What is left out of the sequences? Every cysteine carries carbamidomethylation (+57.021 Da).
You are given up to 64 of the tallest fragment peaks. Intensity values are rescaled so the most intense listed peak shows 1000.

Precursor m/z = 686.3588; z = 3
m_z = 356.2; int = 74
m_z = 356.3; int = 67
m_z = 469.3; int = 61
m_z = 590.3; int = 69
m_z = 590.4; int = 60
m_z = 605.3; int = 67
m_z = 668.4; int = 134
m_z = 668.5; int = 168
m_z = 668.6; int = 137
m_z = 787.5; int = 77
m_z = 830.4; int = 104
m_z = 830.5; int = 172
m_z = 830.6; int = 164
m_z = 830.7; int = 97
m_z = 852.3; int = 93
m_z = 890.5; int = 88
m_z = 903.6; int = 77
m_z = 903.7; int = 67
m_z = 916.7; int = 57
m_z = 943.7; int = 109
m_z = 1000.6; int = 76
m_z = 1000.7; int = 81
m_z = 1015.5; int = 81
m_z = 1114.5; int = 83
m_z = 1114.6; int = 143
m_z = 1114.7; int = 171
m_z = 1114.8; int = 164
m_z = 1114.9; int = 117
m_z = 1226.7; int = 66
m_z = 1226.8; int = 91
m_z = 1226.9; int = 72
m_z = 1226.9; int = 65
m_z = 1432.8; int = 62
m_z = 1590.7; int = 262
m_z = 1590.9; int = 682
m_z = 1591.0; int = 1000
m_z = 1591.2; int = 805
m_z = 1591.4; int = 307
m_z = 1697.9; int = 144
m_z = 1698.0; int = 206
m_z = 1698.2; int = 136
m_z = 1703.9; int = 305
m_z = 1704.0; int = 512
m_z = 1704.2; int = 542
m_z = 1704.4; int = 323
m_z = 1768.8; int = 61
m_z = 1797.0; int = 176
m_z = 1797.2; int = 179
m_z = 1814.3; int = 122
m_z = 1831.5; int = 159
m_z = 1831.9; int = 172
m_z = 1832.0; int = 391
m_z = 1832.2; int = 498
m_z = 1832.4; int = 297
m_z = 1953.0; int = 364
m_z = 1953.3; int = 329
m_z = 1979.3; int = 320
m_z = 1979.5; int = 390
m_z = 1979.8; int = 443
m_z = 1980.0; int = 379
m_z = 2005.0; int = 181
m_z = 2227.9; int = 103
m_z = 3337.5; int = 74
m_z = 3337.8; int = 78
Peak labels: 605.3 is b10-H2O^2 | 830.5 is y7 | 852.3 is b7 | 943.7 is y8 | 1015.5 is b8 | 1114.7 is b9 | 1698.0 is b14 | 1797.0 is y15 or b15
Candidate: FLEGIEYYVLNDQIVNK
Confidence in the match: fairly high, 90%
Mods: none; Elemental formula: C96H145N21O29; Calculated mass: 2056.0517 Da; Precursor mass error: +1.4 ppm; Explained intensity: 8%; Cleavages seen: 5 of 16; Protein match: DAK2 domain fusion YloV family protein (TS59_0528, A0AAE2JSV3); Residues: 190-206

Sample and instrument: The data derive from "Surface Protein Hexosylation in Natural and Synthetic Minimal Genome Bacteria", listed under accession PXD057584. Species in the dataset: Mycoplasmoides genitalium G37 and Mycoplasma mycoides subsp. capri str. GM12. The protein sample was treated with trypsin for digestion. What were the spectra measured on? LTQ Orbitrap Velos Pro. Fragment tolerance: 0.5 m/z.